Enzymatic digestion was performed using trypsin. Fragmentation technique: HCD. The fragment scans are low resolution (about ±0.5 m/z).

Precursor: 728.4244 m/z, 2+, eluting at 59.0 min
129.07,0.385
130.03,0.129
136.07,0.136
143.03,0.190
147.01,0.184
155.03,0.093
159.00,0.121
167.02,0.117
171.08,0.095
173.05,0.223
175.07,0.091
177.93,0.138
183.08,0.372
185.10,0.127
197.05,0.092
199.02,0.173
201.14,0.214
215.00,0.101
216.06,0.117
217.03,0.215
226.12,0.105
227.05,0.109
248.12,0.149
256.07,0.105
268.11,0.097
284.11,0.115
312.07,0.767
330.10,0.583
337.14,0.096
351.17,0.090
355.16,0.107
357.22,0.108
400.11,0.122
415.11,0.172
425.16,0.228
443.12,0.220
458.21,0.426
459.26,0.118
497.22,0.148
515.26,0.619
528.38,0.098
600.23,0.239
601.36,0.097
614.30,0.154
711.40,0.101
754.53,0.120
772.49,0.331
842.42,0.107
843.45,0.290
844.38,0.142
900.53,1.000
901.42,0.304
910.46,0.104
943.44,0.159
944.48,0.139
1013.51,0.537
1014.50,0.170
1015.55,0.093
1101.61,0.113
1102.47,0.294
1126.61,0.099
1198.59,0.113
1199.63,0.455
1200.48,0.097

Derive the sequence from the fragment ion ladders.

The precursor sits at m/z 728.4244 with charge 2+, so the neutral mass is 1454.834 Da.

Stepping through the y ions from the C-terminus, beginning from water plus a proton (19.018):
y1 147.01: +127.99 = K/Q
y2 248.12: +101.11 = T
y4 458.21: +210.09 = possibly L/I + P (order not shown)
y5 515.26: +57.05 = G
y6 614.30: +99.04 = V
y8 772.49: +158.19 = possibly A + S, or G + T (order not shown)
y9 843.45: +70.96 = A
y10 900.53: +57.08 = G
y11 1013.51: +112.98 = L/I
y12 1126.61: +113.10 = L/I
Step from the last y ion to MH+: 329.23 = an open gap

b ladder, read from the N-terminal end, beginning with a proton (1.007):
b2 201.14: +200.13 = possibly A + E, or L/I + S, or T + V (order not shown)
b3 330.10: +128.96 = E
b4 443.12: +113.02 = L/I
b? 842.42: +399.30 = an open gap

From these steps alone: [gap 200.13]ELLGA[gap 158.19]VG[gap 210.09]T(K/Q). Mass does not tell L from I, so L stands for either.

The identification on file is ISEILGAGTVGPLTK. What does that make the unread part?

200.13 = IS (calculated 200.116)
158.19 = GT (calculated 158.069)
210.09 = PL (calculated 210.137)
Whole peptide: calculated 1454.834 Da, measured 1454.834.

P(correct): 0.99
Identified fragments:
| m/z | ion |
|---|---|
| 129.07 | y1-18 |
| 147.01 | y1 |
| 173.05 | a2 |
| 183.08 | b2-18 |
| 201.14 | b2 |
| 248.12 | y2 |
| 312.07 | b3-18 |
| 330.10 | b3 |
| 415.11 | a4 |
| 425.16 | b4-18 |
| 443.12 | b4 |
| 458.21 | y4 |
| 459.26 | y4+i |
| 497.22 | y5-18 |
| 515.26 | y5 |
| 614.30 | y6 |
| 772.49 | y8 |
| 842.42 | b9 |
| 843.45 | y9 |
| 844.38 | y9+i |
| 900.53 | y10 |
| 901.42 | y10+i |
| 1013.51 | y11 |
| 1014.50 | y11+i |
| 1126.61 | y12 |